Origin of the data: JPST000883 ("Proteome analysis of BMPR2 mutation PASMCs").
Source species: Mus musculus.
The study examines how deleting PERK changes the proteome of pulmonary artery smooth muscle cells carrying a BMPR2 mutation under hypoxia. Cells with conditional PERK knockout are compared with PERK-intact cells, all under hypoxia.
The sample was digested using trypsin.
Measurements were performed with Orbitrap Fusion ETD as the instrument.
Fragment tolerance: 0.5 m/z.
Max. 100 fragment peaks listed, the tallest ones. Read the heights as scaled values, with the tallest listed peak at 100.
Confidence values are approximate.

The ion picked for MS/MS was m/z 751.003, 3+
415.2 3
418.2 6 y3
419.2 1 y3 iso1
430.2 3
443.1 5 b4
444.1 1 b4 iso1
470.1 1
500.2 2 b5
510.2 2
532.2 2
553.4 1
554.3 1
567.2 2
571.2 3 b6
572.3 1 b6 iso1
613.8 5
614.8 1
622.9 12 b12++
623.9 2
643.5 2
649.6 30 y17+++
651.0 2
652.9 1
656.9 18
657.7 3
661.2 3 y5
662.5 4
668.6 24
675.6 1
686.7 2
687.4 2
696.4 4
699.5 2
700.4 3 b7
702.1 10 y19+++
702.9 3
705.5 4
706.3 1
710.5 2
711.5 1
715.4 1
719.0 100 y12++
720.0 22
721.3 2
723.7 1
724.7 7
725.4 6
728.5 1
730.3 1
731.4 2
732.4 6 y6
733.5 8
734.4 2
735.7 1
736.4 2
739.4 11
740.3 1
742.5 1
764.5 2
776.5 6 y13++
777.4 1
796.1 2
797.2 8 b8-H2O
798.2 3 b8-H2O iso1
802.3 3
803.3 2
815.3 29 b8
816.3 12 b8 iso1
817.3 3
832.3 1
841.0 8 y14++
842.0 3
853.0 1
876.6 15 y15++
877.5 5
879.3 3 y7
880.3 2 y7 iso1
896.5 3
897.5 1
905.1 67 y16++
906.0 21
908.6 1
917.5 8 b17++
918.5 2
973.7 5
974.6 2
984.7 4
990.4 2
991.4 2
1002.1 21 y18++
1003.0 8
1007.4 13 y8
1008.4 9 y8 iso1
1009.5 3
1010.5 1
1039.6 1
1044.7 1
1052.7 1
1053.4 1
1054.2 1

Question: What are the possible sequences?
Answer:
1. FTGHGAEDSRADQFANEWGR 99%

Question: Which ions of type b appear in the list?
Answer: b4, b5, b6, b7, b8, b12 and b17.

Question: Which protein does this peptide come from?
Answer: Serum amyloid A-3 protein (Saa3, P04918), residues 86 to 105.

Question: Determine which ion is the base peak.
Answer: The ion at m/z 719.0 is y12++, corresponding to the last 12 residues (SRADQFANEWGR), charge 2+.